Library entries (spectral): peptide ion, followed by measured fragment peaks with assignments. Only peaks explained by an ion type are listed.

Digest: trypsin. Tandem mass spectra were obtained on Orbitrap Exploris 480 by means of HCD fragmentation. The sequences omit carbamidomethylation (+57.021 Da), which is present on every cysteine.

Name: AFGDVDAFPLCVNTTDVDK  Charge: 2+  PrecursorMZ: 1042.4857
120.081 21 F immonium
147.113 3 y1
191.118 22 a2
215.103 6 int DV
219.113 17 b2
262.140 7 y2
272.124 5 int GDV
276.134 6 b3
286.140 6 int VDA
320.124 15 int FGD
334.140 7 int DAF
361.208 4 y3
371.175 9 int PLC
387.150 6 int GDVD
391.160 24 b4
419.192 4 int FGDV
462.234 8 a5
470.243 7 int PLCV
476.235 6 y4
490.231 5 b5
577.280 7 y5
584.286 5 int PLCVN
587.245 9 b6-H2O
605.256 10 b6
648.299 3 a7
658.282 5 b7-H2O
676.293 12 b7
678.332 10 y6
685.333 3 int PLCVNT
775.347 3 y7-NH3
792.372 20 y7
805.350 3 b8-H2O
823.361 4 b8
891.441 10 y8
1051.471 15 y9
1164.555 6 y10
1243.599 5 y11-H2O
1244.589 8 y11-NH3
1261.607 100 y11
1408.677 18 y12
1479.713 7 y13
1594.740 8 y14
Confidence: 99%

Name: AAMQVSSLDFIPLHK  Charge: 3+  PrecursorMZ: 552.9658
110.071 33 H immonium
115.087 30 a2
120.081 82 F immonium
129.102 49 y1-H2O
130.086 15 y1-NH3
143.081 17 b2
147.113 21 y1
173.129 9 int SL-CO
175.090 7 int AM-CO
183.113 11 int SL-H2O
200.139 14 int QV-CO
201.123 12 int SL
203.085 8 int AM
228.134 9 int QV
229.118 6 int LD
251.151 6 int LH
260.107 24 int MQ
266.162 13 y2-H2O
274.122 6 b3
284.172 28 y2
348.204 13 int PLH
403.183 8 int SSLD
476.297 8 y4-H2O
494.308 100 y4
607.392 12 y5
754.460 13 y6
869.488 27 y7
982.571 7 y8
1069.601 6 y9
1156.639 14 y10
Confidence: 99%

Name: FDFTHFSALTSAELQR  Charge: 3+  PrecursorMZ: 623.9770
110.071 28 H immonium
120.081 100 F immonium
131.081 10 int SA-CO
159.076 9 int SA
175.119 21 y1
185.128 9 int AL
187.144 8 int LT-CO
215.139 10 int LT
235.108 14 a2
263.103 17 b2
303.178 10 y2
386.182 8 int FTH
416.262 29 y3
545.304 43 y4
616.341 46 y5
620.283 9 a5
648.275 11 b5
703.373 71 y6
795.342 10 b6
804.420 51 y7
882.373 9 b7
935.404 19 b8-H2O
953.413 26 b8
1066.494 9 b9
Confidence: 99%

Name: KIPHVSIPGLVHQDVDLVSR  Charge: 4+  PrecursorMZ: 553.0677
110.071 52 H immonium
155.081 18 int PG
173.128 21 int SI-CO
175.119 20 y1
187.108 11 int VS
201.123 14 int SI
235.119 53 int PH
238.653 11 b4^2+
242.186 12 b2
268.166 27 int IPG
322.698 21 b6-H2O^2+
323.188 13 b6-NH3^2+
331.703 19 b6^2+
334.188 10 int PHV
339.239 11 b3
367.234 11 int PGLV
421.220 11 int PHVS
459.271 11 b4-NH3
474.303 26 y4
476.300 32 b4
478.929 14 y13^3+
504.293 19 int PGLVH
534.304 10 int PHVSI
534.775 35 y9^2+
584.310 10 y10^2+
589.329 19 y5
662.399 9 b6
669.361 18 y12^2+
688.399 19 y6
709.377 9 y13-NH3^2+
717.888 100 y13^2+
803.426 28 y7
931.484 38 y8
1068.543 42 y9
Confidence: 99%

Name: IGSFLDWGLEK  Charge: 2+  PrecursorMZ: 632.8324
120.081 100 F immonium
129.102 58 y1-H2O
130.086 22 y1-NH3
143.118 33 a2
145.061 8 int GS
147.113 33 y1
159.091 17 W immonium
171.113 79 b2
201.123 12 int LD-CO
207.113 47 int SF-CO
229.118 6 int LD
233.165 13 int FL-CO
235.107 18 int SF
240.135 27 b3-H2O
244.109 6 int WG
258.145 44 b3
261.160 7 int FL
274.119 23 int DW-CO
276.156 22 y2
292.129 9 int GSF
302.114 7 int DW
359.135 18 int DWG
376.187 6 int FLD
377.218 12 a4
387.203 9 b4-H2O
389.239 17 y3
405.213 8 b4
446.261 64 y4
463.220 6 int SFLD
472.220 16 int LDWG
486.235 10 int WGLE
567.284 6 y10-H2O^2+
747.366 97 y6
860.451 89 y7
876.424 7 b8
1007.518 28 y8
1094.550 34 y9
1133.563 14 y10-H2O
1151.573 94 y10
Confidence: 99%